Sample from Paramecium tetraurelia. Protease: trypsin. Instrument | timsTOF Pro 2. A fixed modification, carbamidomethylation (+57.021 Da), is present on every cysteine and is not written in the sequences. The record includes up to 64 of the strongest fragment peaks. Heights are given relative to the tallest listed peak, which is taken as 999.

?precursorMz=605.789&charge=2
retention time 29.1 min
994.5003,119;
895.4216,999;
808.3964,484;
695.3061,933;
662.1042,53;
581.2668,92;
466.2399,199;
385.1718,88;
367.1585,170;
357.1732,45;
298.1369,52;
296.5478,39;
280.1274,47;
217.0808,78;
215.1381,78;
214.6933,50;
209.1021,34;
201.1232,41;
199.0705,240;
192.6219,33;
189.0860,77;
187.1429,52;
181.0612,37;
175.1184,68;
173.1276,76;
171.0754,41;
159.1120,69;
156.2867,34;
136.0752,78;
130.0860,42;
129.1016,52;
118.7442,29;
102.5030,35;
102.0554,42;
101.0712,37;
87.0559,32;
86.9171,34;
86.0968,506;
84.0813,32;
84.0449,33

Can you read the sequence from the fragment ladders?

The precursor appears at m/z 605.789 with charge 2+; its neutral mass is 1209.563 Da.

y ions: C-terminus first, starting mass water plus a proton (19.018):
y1 175.1184: +156.1006 = R
y3 466.2399: +291.1215 = a gap that could be Q + Y
y4 581.2668: +115.0269 = D
y5 695.3061: +114.0393 = N
y6 808.3964: +113.0903 = L/I
y7 895.4216: +87.0252 = S
y8 994.5003: +99.0787 = V
Remainder from the last y ion to MH+: 216.07 = a gap that could be D + T, or E + S

Partial sequence: (216.07 Da)VSLND(291.1215 Da)R. Each L may be isoleucine.

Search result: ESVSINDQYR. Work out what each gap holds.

216.07 = ES (calculated 216.075)
291.1215 = QY (calculated 291.122)
The peptide's calculated mass is 1209.563 Da.

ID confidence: very high, 99%
Peak identities: 895.4216 is y7 | 695.3061 is y5 | 86.0968 is L/I immonium | 808.3964 is y6 | 199.0705 is b2-H2O | 466.2399 is y3 | 994.5003 is y8 | 581.2668 is y4 | 385.1718 is b4-H2O | 217.0808 is b2 | 136.0752 is Y immonium | 189.0860 is a2 | 173.1276 is internal SI-CO | 175.1184 is y1 | 298.1369 is b3-H2O | 102.0554 is a1 | 201.1232 is internal SI | 101.0712 is Q immonium | 84.0449 is E-H2O immonium | 87.0559 is N immonium